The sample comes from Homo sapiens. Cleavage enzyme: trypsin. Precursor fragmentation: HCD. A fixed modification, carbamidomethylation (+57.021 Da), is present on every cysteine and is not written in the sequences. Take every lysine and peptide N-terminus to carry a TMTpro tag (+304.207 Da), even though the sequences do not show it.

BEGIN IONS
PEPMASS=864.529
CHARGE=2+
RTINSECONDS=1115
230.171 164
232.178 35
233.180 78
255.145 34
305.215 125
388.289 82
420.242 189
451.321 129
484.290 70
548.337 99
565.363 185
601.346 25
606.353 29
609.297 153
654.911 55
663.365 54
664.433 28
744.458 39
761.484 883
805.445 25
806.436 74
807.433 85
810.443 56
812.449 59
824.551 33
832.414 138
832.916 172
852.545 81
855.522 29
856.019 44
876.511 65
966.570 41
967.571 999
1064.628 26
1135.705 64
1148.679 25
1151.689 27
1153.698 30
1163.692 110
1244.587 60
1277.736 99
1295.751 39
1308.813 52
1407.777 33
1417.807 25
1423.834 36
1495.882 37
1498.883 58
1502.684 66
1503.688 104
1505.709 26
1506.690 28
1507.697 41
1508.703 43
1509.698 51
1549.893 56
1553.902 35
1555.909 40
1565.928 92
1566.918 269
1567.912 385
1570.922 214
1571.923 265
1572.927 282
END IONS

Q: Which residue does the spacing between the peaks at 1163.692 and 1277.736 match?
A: They sit 114.044 apart, and that matches asparagine (N) (residue mass 114.043).

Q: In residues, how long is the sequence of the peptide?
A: Number of residues: 7.

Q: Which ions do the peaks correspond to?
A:
y1: 451.321
y2: 565.363
y3: 664.433
y4: 761.484
y5: 876.511
y6: 1308.813
y6²⁺: 654.911
b1: 420.242
b2: 852.545
b3: 967.571
b4: 1064.628
b5: 1163.692
b6: 1277.736
y2-NH3: 548.337
y4-NH3: 744.458
a2: 824.551
a5: 1135.705
precursor-H2O²⁺: 855.522
precursor-NH3²⁺: 856.019
whole tag: 305.215

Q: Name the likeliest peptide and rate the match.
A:
- DKDPVNK - 99%

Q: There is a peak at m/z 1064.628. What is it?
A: That peak, m/z 1064.628, is b4: the first 4 residues (DKDP), charge 1+.

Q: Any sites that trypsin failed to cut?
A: 1, C-terminal to K2.

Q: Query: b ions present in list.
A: b1, b2, b3, b4, b5 and b6.

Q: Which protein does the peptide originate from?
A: Small ribosomal subunit protein eS25 (RPS25, P62851), residues 19 to 25.